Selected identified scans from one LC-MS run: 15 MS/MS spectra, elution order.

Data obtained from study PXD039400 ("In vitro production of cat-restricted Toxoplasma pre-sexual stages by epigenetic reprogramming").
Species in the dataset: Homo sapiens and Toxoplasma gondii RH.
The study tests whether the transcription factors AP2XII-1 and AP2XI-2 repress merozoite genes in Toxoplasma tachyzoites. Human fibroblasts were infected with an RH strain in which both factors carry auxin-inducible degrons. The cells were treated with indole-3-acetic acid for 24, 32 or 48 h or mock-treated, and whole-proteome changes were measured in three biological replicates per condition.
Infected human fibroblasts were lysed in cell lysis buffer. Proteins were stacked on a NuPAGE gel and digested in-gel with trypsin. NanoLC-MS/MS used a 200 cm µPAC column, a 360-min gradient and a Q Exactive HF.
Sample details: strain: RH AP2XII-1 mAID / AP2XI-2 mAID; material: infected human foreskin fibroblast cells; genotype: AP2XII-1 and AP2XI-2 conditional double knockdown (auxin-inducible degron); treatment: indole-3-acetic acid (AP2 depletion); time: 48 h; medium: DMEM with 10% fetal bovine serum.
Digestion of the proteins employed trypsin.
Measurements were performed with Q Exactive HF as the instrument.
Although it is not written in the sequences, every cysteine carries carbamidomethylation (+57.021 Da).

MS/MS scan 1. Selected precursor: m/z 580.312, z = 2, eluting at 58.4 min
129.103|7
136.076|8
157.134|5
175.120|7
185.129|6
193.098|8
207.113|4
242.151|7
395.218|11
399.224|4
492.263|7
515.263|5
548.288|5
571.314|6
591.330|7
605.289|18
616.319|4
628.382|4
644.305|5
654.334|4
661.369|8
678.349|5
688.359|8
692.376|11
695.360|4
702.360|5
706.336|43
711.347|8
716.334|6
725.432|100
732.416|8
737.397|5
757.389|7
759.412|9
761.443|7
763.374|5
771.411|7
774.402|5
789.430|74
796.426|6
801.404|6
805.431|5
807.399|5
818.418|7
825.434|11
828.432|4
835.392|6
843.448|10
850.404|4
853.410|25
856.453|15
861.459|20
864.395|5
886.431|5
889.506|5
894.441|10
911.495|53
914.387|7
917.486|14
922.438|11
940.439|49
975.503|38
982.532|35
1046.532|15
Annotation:
  175.120 y1
  492.263 y4
  591.330 y5
  692.376 y6
  789.430 y7
  395.218 y7²⁺
  975.503 y9
  1046.532 y10
  185.129 b2
  242.151 b3
  628.382 y6-CH4SO
  725.432 y7-CH4SO
  911.495 y9-CH4SO
  982.532 y10-CH4SO
  157.134 a2
Peptide call: IAGEPTVM(ox)IGR
Match probability: 0.99
PTMs: oxidation on M8; Molecular formula: C49H86N14O16S

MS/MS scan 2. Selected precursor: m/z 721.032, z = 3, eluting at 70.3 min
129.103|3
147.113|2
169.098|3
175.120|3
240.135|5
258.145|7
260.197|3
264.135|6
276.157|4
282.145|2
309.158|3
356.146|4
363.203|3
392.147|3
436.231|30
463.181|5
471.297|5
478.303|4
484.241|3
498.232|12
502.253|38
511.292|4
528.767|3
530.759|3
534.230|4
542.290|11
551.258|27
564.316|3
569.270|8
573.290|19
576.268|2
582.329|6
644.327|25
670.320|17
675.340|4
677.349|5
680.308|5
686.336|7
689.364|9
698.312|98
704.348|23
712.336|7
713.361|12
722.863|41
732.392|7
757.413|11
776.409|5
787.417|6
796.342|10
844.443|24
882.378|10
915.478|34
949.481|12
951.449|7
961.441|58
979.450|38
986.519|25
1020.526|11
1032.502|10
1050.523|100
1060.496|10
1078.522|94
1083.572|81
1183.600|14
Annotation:
  147.113 y1
  276.157 y2
  502.253 y4
  573.290 y5
  644.327 y6
  757.413 y7
  844.443 y8
  915.478 y9
  986.519 y10
  1083.572 y11
  542.290 y11²⁺
  732.392 y15²⁺
  498.232 b4
  569.270 b5
  698.312 b6
  979.450 b9
  1078.522 b10
  129.103 y1-H2O
  258.145 y2-H2O
  484.241 y4-H2O
  551.258 b5-H2O
  680.308 b6-H2O
  961.441 b9-H2O
  530.759 b10-H2O²⁺
  670.320 a6
  1050.523 a10
  169.098 internal PA
  240.135 internal PAA
  264.135 internal PPS-H2O
  282.145 internal PPS
  356.146 internal PEE
  511.292 internal PAASLA
Peptide call: REPDAEPPSVPAASLAAPEEK
Match probability: 0.99
PTMs: none; Molecular formula: C93H149N25O34

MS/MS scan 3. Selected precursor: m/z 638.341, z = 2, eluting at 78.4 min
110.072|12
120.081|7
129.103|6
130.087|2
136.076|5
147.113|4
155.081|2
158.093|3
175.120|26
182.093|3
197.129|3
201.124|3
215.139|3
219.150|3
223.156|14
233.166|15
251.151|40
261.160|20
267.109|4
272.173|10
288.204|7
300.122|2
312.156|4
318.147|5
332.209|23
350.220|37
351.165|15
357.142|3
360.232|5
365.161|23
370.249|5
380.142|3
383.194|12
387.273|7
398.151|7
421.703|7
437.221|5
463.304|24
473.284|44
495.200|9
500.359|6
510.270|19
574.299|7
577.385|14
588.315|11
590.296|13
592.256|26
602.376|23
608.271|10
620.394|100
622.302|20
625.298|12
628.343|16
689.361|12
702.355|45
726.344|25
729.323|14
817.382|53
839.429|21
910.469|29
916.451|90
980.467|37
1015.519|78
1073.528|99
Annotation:
  175.120 y1
  473.284 y4
  588.315 y5
  702.355 y6
  817.382 y7
  916.451 y8
  1015.519 y9
  261.160 b2
  360.232 b3
  158.093 y1-NH3
  233.166 a2
  120.081 imm F
Peptide call: IFVVDNDGLQR
Match probability: 0.98
PTMs: none; Molecular formula: C56H90N16O18

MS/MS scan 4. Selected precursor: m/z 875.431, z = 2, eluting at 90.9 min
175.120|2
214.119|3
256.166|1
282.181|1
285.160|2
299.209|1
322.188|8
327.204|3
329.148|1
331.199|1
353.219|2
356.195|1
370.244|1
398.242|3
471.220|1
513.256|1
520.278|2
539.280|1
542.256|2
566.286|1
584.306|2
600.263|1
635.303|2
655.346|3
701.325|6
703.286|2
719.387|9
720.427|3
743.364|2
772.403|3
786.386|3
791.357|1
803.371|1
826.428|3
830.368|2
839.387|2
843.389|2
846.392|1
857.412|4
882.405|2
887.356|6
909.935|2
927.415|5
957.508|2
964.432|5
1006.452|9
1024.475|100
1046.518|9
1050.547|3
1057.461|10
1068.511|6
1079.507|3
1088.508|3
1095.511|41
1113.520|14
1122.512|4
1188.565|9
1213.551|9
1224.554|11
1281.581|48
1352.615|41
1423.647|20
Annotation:
  175.120 y1
  322.188 y2
  701.325 y5
  830.368 y6
  927.415 y7
  1024.475 y8
  1095.511 y9
  1224.554 y10
  1281.581 y11
  1352.615 y12
  1423.647 y13
  214.119 b3
  327.204 b4
  398.242 b5
  655.346 b8
  1006.452 y8-H2O
  299.209 a4
  370.244 a5
  256.166 internal AAL
  329.148 internal AAGE
Peptide call: AAALAAGEAPPETYDFR
Match probability: 0.99
PTMs: none; Molecular formula: C78H116N20O26

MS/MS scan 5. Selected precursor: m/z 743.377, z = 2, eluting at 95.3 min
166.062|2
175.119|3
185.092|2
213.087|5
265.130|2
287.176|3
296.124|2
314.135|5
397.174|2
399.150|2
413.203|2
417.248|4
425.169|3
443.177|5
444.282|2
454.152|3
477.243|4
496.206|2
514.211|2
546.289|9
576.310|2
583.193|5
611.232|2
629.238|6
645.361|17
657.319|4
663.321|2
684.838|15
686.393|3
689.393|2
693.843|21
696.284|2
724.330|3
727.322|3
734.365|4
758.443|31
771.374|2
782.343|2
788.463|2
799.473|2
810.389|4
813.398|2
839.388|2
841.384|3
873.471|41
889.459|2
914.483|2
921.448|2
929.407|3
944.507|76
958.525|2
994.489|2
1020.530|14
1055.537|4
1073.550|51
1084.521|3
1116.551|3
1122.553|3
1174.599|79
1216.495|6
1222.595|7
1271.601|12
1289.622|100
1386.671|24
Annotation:
  175.119 y1
  417.248 y3
  546.289 y4
  645.361 y5
  758.443 y6
  873.471 y7
  944.507 y8
  1073.550 y9
  1174.599 y10
  1289.622 y11
  1386.671 y12
  693.843 y12²⁺
  413.203 b4
  1055.537 y9-H2O
  684.838 y12-H2O²⁺
  734.365 precursor-H2O²⁺
  185.092 internal PD-CO
  213.087 internal PD
  296.124 internal PDT-H2O
  314.135 internal PDT
  443.177 internal PDTE
Peptide call: VPDTEADLVEIER
Match probability: 0.99
PTMs: none; Molecular formula: C63H104N16O25

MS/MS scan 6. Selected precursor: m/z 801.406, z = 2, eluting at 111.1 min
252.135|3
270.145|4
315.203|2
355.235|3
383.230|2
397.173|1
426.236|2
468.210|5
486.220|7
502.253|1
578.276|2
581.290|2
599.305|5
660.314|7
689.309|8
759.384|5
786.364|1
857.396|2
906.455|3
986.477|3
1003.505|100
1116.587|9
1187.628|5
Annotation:
  315.203 y3
  660.314 y6
  759.384 y7
  906.455 y8
  1003.505 y9
  502.253 y9²⁺
  1116.587 y10
  1187.628 y11
  486.220 b5
  599.305 b6
  426.236 y4-NH3
  986.477 y9-NH3
  397.173 b4-H2O
  468.210 b5-H2O
  581.290 b6-H2O
  252.135 internal PTA-H2O
  270.145 internal PTA
  383.230 internal PTAI
  689.309 internal PFVGCQ
Peptide call: TDPTAIPFVGCQPAK
Match probability: 0.99
PTMs: only the fixed ones; Molecular formula: C71H112N18O22S

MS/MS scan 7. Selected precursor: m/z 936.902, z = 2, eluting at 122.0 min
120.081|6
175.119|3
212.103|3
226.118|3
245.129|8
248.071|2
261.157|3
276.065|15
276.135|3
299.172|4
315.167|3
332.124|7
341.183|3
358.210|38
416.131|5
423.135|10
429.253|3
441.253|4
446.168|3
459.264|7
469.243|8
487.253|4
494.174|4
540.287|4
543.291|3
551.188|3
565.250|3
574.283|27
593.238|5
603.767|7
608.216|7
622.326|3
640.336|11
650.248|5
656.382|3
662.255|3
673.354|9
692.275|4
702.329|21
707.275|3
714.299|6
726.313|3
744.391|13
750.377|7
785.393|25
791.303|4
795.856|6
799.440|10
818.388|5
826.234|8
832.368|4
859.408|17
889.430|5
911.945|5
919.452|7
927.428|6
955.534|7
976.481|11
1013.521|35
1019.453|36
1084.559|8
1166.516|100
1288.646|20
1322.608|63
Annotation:
  261.157 y2
  358.210 y3
  487.253 y4
  574.283 y5
  673.354 y6
  744.391 y7
  859.408 y8
  1019.453 y9
  1166.516 y10
  1322.608 y12
  276.065 b2
  423.135 b3
  551.188 b4
  608.216 b5
  707.275 b6
  341.183 y3-NH3
  469.243 y4-H2O
  248.071 a2
  212.103 internal PN
  276.135 internal FQ
  494.174 internal FCDA
  120.081 imm F
Peptide call: DCFQGVFCDAVSEPNK
Match probability: 0.99
PTMs: only the fixed ones; Molecular formula: C79H117N21O28S2

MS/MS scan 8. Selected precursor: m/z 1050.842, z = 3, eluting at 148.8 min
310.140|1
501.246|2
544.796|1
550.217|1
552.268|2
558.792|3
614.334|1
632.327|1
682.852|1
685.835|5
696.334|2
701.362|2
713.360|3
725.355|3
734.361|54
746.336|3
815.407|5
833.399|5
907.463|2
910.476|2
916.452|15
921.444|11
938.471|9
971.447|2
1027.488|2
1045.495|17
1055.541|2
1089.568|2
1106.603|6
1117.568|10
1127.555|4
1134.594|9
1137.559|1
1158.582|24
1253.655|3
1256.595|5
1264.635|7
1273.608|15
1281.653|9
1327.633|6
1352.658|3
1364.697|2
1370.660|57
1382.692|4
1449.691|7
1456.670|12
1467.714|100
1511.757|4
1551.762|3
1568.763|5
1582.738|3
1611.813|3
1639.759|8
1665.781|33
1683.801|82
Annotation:
  501.246 y3
  614.334 y4
  701.362 y5
  815.407 y6
  916.452 y7
  1045.495 y8
  1158.582 y9
  1273.608 y10
  1370.660 y11
  685.835 y11²⁺
  1467.714 y12
  734.361 y12²⁺
  1582.738 y13
  1639.759 y14
  713.360 b6
  938.471 b8
  1134.594 b10
  1281.653 b11
  1511.757 b13
  1568.763 b14
  1683.801 b15
  1027.488 y8-H2O
  1352.658 y11-H2O
  1449.691 y12-H2O
  725.355 y12-H2O²⁺
  696.334 b6-NH3
  921.444 b8-NH3
  1117.568 b10-NH3
  558.792 b10-H2O²⁺
  1264.635 b11-NH3
  632.327 b11-H2O²⁺
  1364.697 b12-H2O
  682.852 b12-H2O²⁺
  1665.781 b15-H2O
  833.399 b15-H2O²⁺
  910.476 a8
  1106.603 a10
  310.140 internal DPP
  552.268 internal PPDLE
Peptide call: QVEAERPQPVFTEGDPPDLETNSLYYR
Match probability: 0.99
PTMs: none; Molecular formula: C139H208N36O48

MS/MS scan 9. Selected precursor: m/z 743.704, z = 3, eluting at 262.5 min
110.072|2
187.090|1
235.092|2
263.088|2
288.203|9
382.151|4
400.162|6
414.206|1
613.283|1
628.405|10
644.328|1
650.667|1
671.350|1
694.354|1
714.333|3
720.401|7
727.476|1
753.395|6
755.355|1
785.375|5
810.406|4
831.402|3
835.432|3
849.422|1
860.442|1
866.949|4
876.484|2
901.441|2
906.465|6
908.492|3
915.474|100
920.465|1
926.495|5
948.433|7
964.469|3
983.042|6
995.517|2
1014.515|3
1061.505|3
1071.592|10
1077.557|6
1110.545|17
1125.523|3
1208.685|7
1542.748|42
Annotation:
  288.203 y2
  720.401 y6
  835.432 y7
  964.469 y8
  1077.557 y9
  810.406 y14²⁺
  866.949 y15²⁺
  915.474 y16²⁺
  400.162 b3
  755.355 b13²⁺
  906.465 y16-H2O²⁺
  382.151 b3-H2O
  110.072 imm H
Peptide call: DFHPLVGRDDLEDFVADLR
Match probability: 0.90
PTMs: none; Molecular formula: C99H149N27O32

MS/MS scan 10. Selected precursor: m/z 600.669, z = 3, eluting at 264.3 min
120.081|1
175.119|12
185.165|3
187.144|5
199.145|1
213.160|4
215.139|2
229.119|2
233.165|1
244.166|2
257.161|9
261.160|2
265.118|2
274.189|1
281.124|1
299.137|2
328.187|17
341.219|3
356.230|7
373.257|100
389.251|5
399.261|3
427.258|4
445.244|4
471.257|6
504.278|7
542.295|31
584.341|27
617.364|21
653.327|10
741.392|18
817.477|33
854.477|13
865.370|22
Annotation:
  244.166 y2
  445.244 y4
  542.295 y5
  741.392 y7
  854.477 y8
  215.139 b2
  653.327 y6-NH3
  187.144 a2
  281.124 internal PSN-H2O
  299.137 internal PSN
  328.187 internal VID
  341.219 internal GVLA
  120.081 imm F
Peptide call: TLFTVIDGVLAQPSNPK
Match probability: 0.90
PTMs: none; Molecular formula: C82H134N20O25

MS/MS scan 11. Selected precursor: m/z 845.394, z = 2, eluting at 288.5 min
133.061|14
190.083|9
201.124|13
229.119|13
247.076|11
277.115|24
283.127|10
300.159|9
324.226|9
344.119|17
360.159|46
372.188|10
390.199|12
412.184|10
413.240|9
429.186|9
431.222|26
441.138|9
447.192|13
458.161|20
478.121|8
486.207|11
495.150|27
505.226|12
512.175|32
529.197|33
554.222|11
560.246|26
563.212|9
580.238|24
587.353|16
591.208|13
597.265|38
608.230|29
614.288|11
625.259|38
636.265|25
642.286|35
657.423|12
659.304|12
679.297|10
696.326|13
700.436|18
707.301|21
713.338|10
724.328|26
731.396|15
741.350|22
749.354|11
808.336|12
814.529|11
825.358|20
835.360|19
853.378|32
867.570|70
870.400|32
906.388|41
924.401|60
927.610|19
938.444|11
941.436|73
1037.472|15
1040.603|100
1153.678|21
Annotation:
  133.061 y1
  190.083 y2
  277.115 y3
  390.199 y4
  505.226 y5
  636.265 y6
  749.354 y7
  529.197 b5
  642.286 b6
  741.350 b7
  870.400 b8
  941.436 b9
  372.188 y4-H2O
  512.175 b5-NH3
  625.259 b6-NH3
  724.328 b7-NH3
  853.378 b8-NH3
  924.401 b9-NH3
  614.288 a6
  344.119 internal NND
  360.159 internal IMD
  413.240 internal IVEA
  447.192 internal MDLS
Peptide call: ANNNDIVEAIMDLSGN
Match probability: 0.99
PTMs: none; Molecular formula: C68H112N20O28S

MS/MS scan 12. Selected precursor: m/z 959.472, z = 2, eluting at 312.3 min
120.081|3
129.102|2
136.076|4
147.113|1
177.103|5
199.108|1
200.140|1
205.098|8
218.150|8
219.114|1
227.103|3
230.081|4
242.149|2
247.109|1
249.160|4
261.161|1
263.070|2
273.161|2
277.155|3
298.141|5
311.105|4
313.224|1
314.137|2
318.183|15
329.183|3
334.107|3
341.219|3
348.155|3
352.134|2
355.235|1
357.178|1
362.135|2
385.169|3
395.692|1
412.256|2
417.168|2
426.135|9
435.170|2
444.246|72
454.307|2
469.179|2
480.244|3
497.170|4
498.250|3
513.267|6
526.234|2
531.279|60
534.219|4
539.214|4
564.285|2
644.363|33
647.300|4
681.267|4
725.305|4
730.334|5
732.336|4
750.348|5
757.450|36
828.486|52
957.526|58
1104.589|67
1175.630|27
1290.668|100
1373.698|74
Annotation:
  147.113 y1
  218.150 y2
  444.246 y4
  531.279 y5
  644.363 y6
  757.450 y7
  828.486 y8
  957.526 y9
  1104.589 y10
  1175.630 y11
  1290.668 y12
  205.098 b2
  318.183 b3
  129.102 y1-H2O
  200.140 y2-H2O
  329.183 y3-H2O
  513.267 y5-H2O
  1373.698 y13-CH4SO
  564.285 b5-CH4SO
  725.305 b6-H2O
  750.348 b7-CH4SO
  177.103 a2
  199.108 internal PE-CO
  219.114 internal AF
  227.103 internal PE
  249.160 internal LY-CO
  261.161 internal FL
  263.070 internal M(ox)D
  277.155 internal LY
  298.141 internal PEA
  311.105 internal YM(ox)
  314.137 internal SPE
  334.107 internal M(ox)DA
  348.155 internal AFE
  426.135 internal YM(ox)D
  497.170 internal YM(ox)DA
  120.081 imm F
  136.076 imm Y
Peptide call: GFLYM(ox)DAFEALLSPEAK
Match probability: 0.99
PTMs: oxidation on M5; Molecular formula: C89H132N18O27S

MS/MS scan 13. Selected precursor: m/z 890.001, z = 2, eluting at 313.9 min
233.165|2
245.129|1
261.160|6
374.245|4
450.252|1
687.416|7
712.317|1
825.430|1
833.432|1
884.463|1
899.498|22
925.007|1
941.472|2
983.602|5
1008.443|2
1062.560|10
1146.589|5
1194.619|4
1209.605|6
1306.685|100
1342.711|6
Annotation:
  687.416 y7
  899.498 y9
  450.252 y9²⁺
  1062.560 y10
  1306.685 y12
  261.160 b2
  374.245 b3
  233.165 a2
  245.129 internal PF
Peptide call: LFLVPFYPDAASLVAR
Match probability: 0.90
PTMs: none; Molecular formula: C87H131N19O21

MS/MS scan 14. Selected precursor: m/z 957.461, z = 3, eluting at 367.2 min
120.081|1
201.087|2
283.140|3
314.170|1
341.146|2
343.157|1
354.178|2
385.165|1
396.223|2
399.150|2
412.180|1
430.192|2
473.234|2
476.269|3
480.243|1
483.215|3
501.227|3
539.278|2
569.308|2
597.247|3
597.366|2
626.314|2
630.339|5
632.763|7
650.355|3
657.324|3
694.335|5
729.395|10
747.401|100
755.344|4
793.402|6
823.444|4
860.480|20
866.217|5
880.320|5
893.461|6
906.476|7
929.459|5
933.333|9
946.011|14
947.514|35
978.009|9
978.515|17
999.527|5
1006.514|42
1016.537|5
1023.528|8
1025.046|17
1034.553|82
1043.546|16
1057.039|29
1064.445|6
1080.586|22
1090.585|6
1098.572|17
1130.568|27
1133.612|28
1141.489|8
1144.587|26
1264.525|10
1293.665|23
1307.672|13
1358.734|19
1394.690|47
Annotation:
  650.355 y6
  747.401 y7
  860.480 y8
  947.514 y9
  1034.553 y10
  1133.612 y11
  1293.665 y12
  1394.690 y13
  880.320 b8
  1064.445 b10
  1264.525 b12
  729.395 y7-H2O
  1016.537 y10-H2O
  399.150 b4-H2O
  933.333 b9-H2O
  201.087 internal EA
  314.170 internal ALE
Peptide call: ESEACMTAALEALVTCVSSLPSSSTIR
Match probability: 0.90
PTMs: only the fixed ones; Molecular formula: C117H200N32O45S3

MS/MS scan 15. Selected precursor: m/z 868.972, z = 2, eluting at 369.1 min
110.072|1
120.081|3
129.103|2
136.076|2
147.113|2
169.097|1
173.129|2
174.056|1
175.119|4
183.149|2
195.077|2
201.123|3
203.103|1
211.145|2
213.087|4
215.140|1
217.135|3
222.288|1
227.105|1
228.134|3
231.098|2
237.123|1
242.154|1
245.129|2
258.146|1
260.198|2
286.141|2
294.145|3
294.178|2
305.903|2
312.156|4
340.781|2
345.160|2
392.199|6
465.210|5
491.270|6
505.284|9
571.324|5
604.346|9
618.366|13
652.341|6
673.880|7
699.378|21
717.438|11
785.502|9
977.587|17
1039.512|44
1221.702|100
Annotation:
  147.113 y1
  260.198 y2
  491.270 y4
  604.346 y5
  717.438 y6
  977.587 y8
  1221.702 y10
  231.098 b2
  129.103 y1-H2O
  213.087 b2-H2O
  312.156 b3-H2O
  203.103 a2
  173.129 internal TV-CO
  201.123 internal TV
  217.135 internal PF-CO
  227.105 internal EP
  245.129 internal PF
  258.146 internal TVG
  286.141 internal VGE
  345.160 internal LCA
  392.199 internal PFF
  505.284 internal PFFL
  618.366 internal PFFLL
  120.081 imm F
Peptide call: ETVGEPFFLLLCAIK
Match probability: 0.99
PTMs: only the fixed ones; Molecular formula: C82H129N17O22S